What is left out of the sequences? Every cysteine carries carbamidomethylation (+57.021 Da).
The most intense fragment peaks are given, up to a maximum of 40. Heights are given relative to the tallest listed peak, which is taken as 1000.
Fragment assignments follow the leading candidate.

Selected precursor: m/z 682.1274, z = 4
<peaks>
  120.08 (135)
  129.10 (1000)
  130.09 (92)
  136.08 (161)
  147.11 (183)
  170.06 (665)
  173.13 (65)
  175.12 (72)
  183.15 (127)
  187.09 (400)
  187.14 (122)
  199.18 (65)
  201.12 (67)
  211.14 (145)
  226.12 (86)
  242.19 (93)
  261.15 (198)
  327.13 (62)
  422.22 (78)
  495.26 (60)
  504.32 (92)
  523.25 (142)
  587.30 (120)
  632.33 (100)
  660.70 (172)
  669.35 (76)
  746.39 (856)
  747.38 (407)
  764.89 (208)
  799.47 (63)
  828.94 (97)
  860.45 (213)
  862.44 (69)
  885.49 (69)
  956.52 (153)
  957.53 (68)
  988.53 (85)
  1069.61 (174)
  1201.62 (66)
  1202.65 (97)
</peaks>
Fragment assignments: y1-H2O (129.10), y1-NH3 (130.09), Imm-Y (136.08), y1 (147.11), int PL-CO (183.15), y3-NH3 2+ (187.09), a2 (187.14), int PL (211.14), int IK (242.19), y2 (261.15), int PND (327.13), b7 2+ (422.22), y5 (632.33), y17 3+ (660.70), int PNDTIK (669.35), b6 (746.39), y13 2+ (764.89), y14 2+ (828.94), y7 (860.45), y15 2+ (885.49), b8 (956.52), y8 (988.53), b9 (1069.61), y10 (1202.65)
Sequences that fit:
* TIRYPDPLIKPNDTIKLDLEENK [almost certain]
Chemical formula: C122H201N31O39
Monoisotopic mass: 2724.4698 Da
Bond coverage: 11 of 22

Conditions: Sample origin: Arabidopsis thaliana. Recorded for this sample: strain: Col-0; material: seedling nuclei; time: 15-day-old seedlings; medium: MS medium with 1% sucrose; extract: nuclear protein extract. Cleaved with trypsin. The instrument was Q Exactive Plus.